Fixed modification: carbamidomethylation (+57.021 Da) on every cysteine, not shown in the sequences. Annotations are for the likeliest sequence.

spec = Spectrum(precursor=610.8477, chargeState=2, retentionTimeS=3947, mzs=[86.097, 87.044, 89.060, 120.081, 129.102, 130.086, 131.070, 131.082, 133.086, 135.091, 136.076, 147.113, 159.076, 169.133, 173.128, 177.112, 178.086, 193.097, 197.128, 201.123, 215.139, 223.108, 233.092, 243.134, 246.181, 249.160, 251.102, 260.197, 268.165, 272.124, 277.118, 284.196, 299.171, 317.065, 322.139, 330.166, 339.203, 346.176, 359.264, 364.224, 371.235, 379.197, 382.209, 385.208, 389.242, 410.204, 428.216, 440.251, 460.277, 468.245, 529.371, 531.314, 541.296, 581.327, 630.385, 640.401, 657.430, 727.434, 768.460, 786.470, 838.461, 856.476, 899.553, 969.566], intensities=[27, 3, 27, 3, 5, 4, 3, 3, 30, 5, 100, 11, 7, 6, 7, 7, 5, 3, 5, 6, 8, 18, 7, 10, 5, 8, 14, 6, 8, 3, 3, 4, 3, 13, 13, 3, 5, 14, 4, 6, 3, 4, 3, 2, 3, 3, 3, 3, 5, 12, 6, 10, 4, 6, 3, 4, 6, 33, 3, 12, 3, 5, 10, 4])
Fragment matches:
m/z 147.113: y1
m/z 246.181: y2
m/z 359.264: y3
m/z 529.371: y5
m/z 657.430: y6
m/z 786.470: y7
m/z 899.553: y8
m/z 159.076: b2
m/z 322.139: b3
m/z 129.102: y1-H2O
m/z 130.086: y1-NH3
m/z 640.401: y6-NH3
m/z 768.460: y7-H2O
m/z 131.082: a2
m/z 284.196: internal GLL
m/z 299.171: internal QGL
m/z 428.216: internal LEQG
m/z 86.097: imm. L/I
m/z 136.076: imm. Y
First choice: TGYLEQGLLVK (almost certain, 99%)
PTMs: none | Formula: C56H93N13O17 | Precursor mass error: -0.3 ppm | Share of listed intensity explained: 40% | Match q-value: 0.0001 | Neutral mass: 1219.681 Da | Order taken from the database: T1-G2, G7-L8
Likely interfering peptide: YSLEPVAAELK (2+), giving b2 251.102, y2 260.197, y3 389.242, y4 460.277, y5 531.314, y6 630.385, y7 727.434, y8 856.476, y9 969.566

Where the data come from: Species in the dataset: Bos taurus and Mus musculus. The sample: material: retina serial section; section number: 6. The sample was digested using trypsin. Spectra from Q Exactive HF, fragmentation method HCD.